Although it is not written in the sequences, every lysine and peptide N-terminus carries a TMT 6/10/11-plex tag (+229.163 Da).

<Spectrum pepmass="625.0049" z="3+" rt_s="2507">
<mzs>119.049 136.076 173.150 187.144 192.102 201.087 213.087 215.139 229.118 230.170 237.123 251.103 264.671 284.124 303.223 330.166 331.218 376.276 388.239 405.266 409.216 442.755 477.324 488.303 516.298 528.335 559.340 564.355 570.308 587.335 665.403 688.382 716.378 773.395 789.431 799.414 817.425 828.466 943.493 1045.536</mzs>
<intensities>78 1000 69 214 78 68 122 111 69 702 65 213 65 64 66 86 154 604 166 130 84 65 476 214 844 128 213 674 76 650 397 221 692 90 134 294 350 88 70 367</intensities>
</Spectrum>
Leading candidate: TGQAETLDYTSTK - 99%
PTMs: only the fixed ones
Formula: C75[13C]8H135N17[15N]2O29
Calculated monoisotopic mass: 1871.9882 Da
Error: +2.5 ppm
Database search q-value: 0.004
Source protein: NADPH-dependent aldehyde reductase 1 (KIW84_040221, A0A9D4X4R2)
Position in protein: 189-201
Taxon: Pisum sativum
Measured neutral mass: 1871.993 Da
Residues whose order the peaks leave open: none
Peak labels: 136.076 -> immonium Y, 187.144 -> TL-CO internal, 201.087 -> AE internal, 215.139 -> TL internal, 229.118 -> LD internal, 230.170 -> cleaved tag, 303.223 -> a1, 330.166 -> TLD internal, 331.218 -> b1, 376.276 -> y1, 388.239 -> b2, 477.324 -> y2, 488.303 -> a3, 516.298 -> b3, 559.340 -> a4, 564.355 -> y3, 570.308 -> b4-NH3, 587.335 -> b4, 665.403 -> y4, 688.382 -> a5, 716.378 -> b5, 789.431 -> a6, 799.414 -> b6-H2O, 817.425 -> b6, 828.466 -> y5, 943.493 -> y6, 1045.536 -> b8

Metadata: organism=Lathyrus oleraceus subsp. oleraceus. Conditions of this sample: material: seed protein isolate. Peptides were produced with trypsin as the protease. Instrument and fragmentation method: Q Exactive, HCD.